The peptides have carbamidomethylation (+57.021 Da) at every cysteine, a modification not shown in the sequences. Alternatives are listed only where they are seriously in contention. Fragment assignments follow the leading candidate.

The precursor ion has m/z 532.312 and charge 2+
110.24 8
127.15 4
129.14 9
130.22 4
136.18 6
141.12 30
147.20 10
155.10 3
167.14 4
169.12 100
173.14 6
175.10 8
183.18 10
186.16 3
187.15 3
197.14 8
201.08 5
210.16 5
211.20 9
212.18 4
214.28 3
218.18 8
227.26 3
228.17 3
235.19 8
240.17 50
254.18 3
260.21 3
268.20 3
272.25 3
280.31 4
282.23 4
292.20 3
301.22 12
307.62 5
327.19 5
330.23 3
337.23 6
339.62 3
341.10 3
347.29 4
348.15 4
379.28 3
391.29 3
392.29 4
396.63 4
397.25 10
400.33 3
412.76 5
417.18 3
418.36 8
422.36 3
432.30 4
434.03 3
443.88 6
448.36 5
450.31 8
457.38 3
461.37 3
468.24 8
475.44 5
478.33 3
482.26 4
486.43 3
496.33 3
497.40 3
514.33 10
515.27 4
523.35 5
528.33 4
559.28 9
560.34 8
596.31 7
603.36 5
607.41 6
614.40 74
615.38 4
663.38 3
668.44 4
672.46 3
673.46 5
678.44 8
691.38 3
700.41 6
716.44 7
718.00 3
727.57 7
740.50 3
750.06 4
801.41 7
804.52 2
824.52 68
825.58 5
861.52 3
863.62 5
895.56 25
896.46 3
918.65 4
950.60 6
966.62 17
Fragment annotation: 147.20 y1, 218.18 y2, 347.29 y3, 418.36 y4, 614.40 y6, 727.57 y7, 824.52 y8, 895.56 y9, 966.62 y10, 169.12 b2, 240.17 b3, 337.23 b4, 450.31 b5, 129.14 y1-H2O, 330.23 y3-NH3, 432.30 b5-H2O, 141.12 a2, 615.38 y6 isotope, 825.58 y8 isotope, 896.46 y9 isotope
Best match: PAAPIPVAEAK [very strong]
Mods: none
Calculated monoisotopic mass: 1062.6073 Da
Explained intensity: 54%
Cleavages seen: 9 of 10
Observed mass: 1062.609 Da
Order taken from the database: P6-V7

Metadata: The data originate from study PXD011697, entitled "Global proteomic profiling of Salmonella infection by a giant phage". This one is from Salmonella phage SPN3US. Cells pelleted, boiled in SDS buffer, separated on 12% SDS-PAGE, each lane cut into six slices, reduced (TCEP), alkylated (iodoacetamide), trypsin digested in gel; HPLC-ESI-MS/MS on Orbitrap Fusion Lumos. Sample details: material: cells; medium: M9CA medium with glucose. Cleaved with trypsin. The data come from Orbitrap Fusion Lumos. Expect fragment mass errors of up to 0.5 m/z.